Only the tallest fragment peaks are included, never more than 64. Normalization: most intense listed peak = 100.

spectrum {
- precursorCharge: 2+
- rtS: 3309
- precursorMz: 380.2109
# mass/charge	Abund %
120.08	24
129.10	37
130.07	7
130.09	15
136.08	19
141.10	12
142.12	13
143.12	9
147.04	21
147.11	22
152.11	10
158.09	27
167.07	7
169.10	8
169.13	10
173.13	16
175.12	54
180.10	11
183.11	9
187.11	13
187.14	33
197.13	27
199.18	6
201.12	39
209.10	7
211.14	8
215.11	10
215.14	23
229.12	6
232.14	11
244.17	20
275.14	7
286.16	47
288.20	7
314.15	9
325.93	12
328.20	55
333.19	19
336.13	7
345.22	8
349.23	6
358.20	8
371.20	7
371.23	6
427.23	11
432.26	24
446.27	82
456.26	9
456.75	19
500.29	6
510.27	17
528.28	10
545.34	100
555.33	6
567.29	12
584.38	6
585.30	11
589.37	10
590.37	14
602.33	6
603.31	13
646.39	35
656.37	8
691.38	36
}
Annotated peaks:
175.12,y1
232.14,y2
333.19,y3
446.27,y4
314.15,b3
427.23,b4
528.28,b5
585.30,b6
215.11,y2-NH3
510.27,b5-H2O
567.29,b6-H2O
158.09,a2
286.16,a3
500.29,a5
371.20,p-H2O++
Proposed peptide: QGQLTGR (high, 85%) / none of these (very low, 15%)
Chemical formula: C30H54N12O11; Calculated monoisotopic mass: 758.4035 Da; Intensity explained: 29%; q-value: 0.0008; From protein: Short transient receptor potential channel 4-associated protein (TRPC4AP, Q8TEL6); Observed mass: 758.407 Da; Order taken from the database: Q1-Q3

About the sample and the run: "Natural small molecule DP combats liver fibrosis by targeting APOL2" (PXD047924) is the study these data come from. Sample from Homo sapiens. Experimental condition: strain: LX-2; material: hepatic stellate cell lysate (in vitro labeling); comparison: 10 µM DP-PT probe versus no-probe control. Digestion was done with trypsin. How were the spectra acquired? On Q Exactive, using HCD.